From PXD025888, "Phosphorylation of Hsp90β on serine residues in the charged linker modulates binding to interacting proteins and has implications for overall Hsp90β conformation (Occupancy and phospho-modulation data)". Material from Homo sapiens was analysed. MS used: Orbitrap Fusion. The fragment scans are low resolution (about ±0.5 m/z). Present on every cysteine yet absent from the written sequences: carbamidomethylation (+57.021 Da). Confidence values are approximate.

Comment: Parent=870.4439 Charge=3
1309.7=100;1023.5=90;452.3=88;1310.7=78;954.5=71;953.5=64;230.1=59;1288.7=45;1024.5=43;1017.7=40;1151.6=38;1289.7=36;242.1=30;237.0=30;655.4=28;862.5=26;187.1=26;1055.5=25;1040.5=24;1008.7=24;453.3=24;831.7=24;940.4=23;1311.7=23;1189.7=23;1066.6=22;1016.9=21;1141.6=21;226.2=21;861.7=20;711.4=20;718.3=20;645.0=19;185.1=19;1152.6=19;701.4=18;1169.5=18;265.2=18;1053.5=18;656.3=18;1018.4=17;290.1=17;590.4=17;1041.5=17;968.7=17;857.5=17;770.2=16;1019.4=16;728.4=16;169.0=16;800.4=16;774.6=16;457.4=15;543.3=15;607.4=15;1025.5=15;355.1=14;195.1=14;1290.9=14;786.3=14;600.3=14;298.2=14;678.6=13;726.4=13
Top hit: unknown